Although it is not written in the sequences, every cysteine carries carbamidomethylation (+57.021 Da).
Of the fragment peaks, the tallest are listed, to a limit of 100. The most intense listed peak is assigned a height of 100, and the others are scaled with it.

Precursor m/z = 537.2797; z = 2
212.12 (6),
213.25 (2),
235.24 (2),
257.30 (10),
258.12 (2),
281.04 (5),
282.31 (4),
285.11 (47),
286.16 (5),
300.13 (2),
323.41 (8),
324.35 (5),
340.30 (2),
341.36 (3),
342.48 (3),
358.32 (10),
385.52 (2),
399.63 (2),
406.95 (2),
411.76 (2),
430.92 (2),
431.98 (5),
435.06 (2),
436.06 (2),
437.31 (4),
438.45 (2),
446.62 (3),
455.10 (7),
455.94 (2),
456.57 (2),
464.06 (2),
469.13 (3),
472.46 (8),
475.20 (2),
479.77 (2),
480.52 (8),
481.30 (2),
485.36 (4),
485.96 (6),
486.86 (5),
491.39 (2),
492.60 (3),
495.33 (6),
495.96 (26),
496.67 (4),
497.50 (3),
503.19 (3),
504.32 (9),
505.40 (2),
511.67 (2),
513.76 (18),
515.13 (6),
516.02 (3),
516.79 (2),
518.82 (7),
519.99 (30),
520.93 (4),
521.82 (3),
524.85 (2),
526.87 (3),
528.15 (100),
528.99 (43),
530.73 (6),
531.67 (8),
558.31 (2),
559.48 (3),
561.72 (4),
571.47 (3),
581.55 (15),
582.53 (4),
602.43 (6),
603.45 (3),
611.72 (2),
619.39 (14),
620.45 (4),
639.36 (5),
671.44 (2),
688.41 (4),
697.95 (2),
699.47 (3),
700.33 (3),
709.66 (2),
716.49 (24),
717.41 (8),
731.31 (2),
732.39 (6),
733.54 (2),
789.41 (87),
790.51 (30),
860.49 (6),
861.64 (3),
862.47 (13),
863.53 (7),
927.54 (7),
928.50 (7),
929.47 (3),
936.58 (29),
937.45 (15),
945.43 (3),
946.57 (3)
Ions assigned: 358.32: y3 | 619.39: y5 | 732.39: y6 | 789.41: y7 | 936.58: y8 | 285.11: b2 | 716.49: b6 | 927.54: b8 | 437.31: b4-18 | 699.47: b6-17 | 257.30: a2 | 528.15: parent-18^2+ | 620.45: y5 isotope | 717.41: b6 isotope | 733.54: y6 isotope | 790.51: y7 isotope | 937.45: y8 isotope
ID: HFGLFNPNK
Match confidence: 99%
Next best: none close
Precursor error: -0.5 ppm
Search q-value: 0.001
Observed mass: 1072.545 Da

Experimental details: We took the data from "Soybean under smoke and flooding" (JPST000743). Conditions of this sample: organism: Glycine max. The digesting enzyme was trypsin. MS used: LTQ Orbitrap. Fragment m/z values are accurate only to about 0.5.